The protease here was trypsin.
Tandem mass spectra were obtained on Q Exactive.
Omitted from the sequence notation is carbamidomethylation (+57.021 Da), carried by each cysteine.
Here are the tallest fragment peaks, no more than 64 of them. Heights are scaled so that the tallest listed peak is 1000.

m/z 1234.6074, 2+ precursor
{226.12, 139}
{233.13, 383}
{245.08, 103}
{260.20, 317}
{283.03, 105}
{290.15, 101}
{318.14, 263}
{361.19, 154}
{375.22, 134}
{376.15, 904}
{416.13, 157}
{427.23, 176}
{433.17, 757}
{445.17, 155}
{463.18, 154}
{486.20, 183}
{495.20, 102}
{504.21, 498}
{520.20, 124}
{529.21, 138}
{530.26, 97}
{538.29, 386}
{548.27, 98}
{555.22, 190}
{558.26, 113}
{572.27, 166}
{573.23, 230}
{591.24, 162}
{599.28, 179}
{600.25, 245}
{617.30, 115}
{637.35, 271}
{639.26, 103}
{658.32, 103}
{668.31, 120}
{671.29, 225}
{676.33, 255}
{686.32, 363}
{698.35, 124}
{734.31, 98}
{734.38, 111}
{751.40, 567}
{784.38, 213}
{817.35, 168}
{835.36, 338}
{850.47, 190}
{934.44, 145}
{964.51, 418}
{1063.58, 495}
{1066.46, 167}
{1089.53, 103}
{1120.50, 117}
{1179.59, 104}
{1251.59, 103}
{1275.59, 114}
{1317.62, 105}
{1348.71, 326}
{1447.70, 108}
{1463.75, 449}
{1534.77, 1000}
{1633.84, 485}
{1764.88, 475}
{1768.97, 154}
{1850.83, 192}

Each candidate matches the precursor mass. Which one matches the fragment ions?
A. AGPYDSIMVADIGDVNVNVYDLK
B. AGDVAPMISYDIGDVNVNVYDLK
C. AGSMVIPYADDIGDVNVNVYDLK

Candidate A.

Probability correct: 0.99
Fragment matches:
b3: 226.12
y2: 260.20
GPY internal: 318.14
y3: 375.22
PYD internal: 376.15
VNVN internal: 427.23
GPYD internal: 433.17
PYDS internal: 463.18
b5-H2O: 486.20
b5: 504.21
y4: 538.29
b6-H2O: 573.23
b6: 591.24
y5: 637.35
b7-H2O: 686.32
y6-NH3: 734.38
y6: 751.40
b8-H2O: 817.35
b8: 835.36
y7: 850.47
b9: 934.44
y8: 964.51
y9: 1063.58
b11: 1120.50
y12: 1348.71
y13: 1463.75
y14: 1534.77
y15: 1633.84
y16: 1764.88